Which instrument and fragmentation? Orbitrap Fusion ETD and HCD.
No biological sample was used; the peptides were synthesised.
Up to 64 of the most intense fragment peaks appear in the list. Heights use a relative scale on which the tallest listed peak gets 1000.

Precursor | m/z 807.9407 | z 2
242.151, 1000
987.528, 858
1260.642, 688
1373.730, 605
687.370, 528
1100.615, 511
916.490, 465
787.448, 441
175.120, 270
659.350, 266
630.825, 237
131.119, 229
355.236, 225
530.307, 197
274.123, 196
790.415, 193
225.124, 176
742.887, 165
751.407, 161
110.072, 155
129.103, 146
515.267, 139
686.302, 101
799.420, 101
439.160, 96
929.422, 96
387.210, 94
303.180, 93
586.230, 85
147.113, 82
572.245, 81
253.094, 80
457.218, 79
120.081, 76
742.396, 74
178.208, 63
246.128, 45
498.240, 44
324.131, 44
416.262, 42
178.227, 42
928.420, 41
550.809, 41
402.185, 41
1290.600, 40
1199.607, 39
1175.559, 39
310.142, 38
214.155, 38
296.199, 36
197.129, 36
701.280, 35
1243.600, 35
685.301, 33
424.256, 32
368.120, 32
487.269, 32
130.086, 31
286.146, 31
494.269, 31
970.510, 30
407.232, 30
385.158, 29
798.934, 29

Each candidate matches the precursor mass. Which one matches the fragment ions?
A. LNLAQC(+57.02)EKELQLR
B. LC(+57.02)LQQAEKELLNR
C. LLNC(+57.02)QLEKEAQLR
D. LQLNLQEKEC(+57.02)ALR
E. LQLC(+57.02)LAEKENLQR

(E)
b and y ions matched in the spectrum: 4 for A, 7 for B, 5 for C, 8 for D and 19 for E.

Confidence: very high
What each peak is: b2 at 242.151, y8 at 987.528, y10 at 1260.642, y11 at 1373.730, y11++ at 687.370, y9 at 1100.615, y7 at 916.490, y6 at 787.448, y1 at 175.120, y5 at 659.350, y10++ at 630.825, b3 at 355.236, y4 at 530.307, internal LC(+57.02) at 274.123, b2-NH3 at 225.124, y12-NH3++ at 742.887, b4 at 515.267, parent-NH3++ at 799.420, internal LC(+57.02)L at 387.210, y2 at 303.180, y12-H2O++ at 742.396, internal LC(+57.02)-CO at 246.128, b4-NH3 at 498.240, y3 at 416.262, y9++ at 550.809, internal QLC(+57.02) at 402.185, b10 at 1199.607, a2 at 214.155, a4 at 487.269, y8++ at 494.269, y8-NH3 at 970.510, parent-H2O++ at 798.934